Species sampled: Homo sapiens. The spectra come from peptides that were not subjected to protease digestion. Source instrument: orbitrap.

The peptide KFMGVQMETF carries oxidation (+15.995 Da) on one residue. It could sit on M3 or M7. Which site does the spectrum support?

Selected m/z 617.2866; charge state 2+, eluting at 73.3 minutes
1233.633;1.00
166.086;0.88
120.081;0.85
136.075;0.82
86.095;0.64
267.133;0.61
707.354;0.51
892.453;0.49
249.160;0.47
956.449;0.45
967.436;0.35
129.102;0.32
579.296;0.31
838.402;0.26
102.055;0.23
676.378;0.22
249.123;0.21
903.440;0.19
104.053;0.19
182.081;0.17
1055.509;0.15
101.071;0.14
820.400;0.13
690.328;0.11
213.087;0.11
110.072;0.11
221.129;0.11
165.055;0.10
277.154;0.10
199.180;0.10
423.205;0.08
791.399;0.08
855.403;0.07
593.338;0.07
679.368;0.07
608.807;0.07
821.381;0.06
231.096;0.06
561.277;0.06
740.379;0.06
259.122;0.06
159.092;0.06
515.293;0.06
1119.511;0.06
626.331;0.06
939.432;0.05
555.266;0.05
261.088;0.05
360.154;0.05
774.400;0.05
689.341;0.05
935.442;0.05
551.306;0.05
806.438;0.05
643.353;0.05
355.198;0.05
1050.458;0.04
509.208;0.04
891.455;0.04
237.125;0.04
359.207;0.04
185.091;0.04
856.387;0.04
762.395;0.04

M3, not M7, is consistent with b3 at 423.205, b5 at 579.296 and b6 at 707.354. M3 is the site: KFM[Oxidation]GVQMETF.

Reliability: secure, 99%
Fragment matches:
* 101.071 = imm. Q
* 102.055 = imm. E
* 104.053 = imm. M
* 120.081 = imm. F
* 166.086 = y1
* 249.123 = y2-H2O
* 267.133 = y2
* 359.207 = b3-CH4SO
* 423.205 = b3
* 509.208 = y4-H2O
* 515.293 = b5-CH4SO
* 579.296 = b5
* 643.353 = b6-CH4SO
* 689.341 = b6-H2O
* 690.328 = b6-NH3
* 707.354 = b6
* 774.400 = b7-CH4SO
* 903.440 = b8-CH4SO
* 967.436 = b8